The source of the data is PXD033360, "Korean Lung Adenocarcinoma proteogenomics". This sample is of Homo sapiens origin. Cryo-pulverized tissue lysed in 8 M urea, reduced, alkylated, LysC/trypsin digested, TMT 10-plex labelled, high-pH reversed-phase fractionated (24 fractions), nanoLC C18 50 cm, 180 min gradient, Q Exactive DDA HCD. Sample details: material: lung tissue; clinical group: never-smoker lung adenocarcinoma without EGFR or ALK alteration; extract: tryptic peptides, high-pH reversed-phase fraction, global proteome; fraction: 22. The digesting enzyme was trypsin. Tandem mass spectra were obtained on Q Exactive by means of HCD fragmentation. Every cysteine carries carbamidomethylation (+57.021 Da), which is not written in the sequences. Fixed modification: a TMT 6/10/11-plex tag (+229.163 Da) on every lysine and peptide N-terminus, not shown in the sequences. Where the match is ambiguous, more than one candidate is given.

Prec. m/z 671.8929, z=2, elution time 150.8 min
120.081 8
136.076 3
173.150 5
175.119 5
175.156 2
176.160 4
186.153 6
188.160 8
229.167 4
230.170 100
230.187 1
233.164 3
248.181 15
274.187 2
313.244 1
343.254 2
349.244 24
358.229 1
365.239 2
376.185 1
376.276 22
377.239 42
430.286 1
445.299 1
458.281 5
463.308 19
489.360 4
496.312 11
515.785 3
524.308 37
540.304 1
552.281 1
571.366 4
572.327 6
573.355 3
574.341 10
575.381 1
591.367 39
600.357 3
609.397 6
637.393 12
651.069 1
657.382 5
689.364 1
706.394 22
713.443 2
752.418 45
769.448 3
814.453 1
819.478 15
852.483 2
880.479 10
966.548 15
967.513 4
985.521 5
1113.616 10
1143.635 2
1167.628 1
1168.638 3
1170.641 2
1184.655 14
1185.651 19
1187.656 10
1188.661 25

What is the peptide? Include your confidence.
FFIDQSK (secure)

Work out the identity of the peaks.
376.276 [y1]; 463.308 [y2]; 591.367 [y3]; 706.394 [y4]; 819.478 [y5]; 966.548 [y6]; 377.239 [b1]; 524.308 [b2]; 637.393 [b3]; 752.418 [b4]; 880.479 [b5]; 967.513 [b6]; 445.299 [y2-H2O]; 573.355 [y3-H2O]; 574.341 [y3-NH3]; 689.364 [y4-NH3]; 349.244 [a1]; 496.312 [a2]; 609.397 [a3]; 852.483 [a5]; 376.185 [internal FID]; 120.081 [imm(F)]; 230.170 [whole tag]